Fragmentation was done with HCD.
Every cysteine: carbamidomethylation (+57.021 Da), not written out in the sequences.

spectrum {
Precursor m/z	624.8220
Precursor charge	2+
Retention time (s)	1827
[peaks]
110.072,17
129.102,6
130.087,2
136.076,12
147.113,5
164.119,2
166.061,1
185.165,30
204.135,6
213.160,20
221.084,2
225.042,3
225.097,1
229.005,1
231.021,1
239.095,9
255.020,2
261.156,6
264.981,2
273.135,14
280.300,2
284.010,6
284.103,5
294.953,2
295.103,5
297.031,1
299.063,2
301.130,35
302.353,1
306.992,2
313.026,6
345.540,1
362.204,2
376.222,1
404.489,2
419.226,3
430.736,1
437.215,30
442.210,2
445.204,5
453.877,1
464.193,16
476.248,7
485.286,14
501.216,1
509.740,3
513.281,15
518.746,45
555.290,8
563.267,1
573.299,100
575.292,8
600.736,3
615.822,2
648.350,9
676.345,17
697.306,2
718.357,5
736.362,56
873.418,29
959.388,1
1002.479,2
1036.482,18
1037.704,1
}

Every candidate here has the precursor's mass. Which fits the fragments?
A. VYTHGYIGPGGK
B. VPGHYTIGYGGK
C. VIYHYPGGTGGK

C

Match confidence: high, 99%
Peaks accounted for: 147.113 y1 | 204.135 y2 | 261.156 y3 | 362.204 y4 | 419.226 y5 | 476.248 y6 | 573.299 y7 | 736.362 y8 | 873.418 y9 | 437.215 y9^2 | 1036.482 y10 | 518.746 y10^2 | 575.292 y11^2 | 213.160 b2 | 376.222 b3 | 513.281 b4 | 676.345 b5 | 129.102 y1-H2O | 130.087 y1-NH3 | 555.290 y7-H2O | 718.357 y8-H2O | 509.740 y10-H2O^2 | 185.165 a2 | 485.286 a4 | 648.350 a5 | 615.822 p-H2O^2 | 273.135 internal YH-CO | 301.130 internal YH | 464.193 internal YHY | 110.072 imm. H | 136.076 imm. Y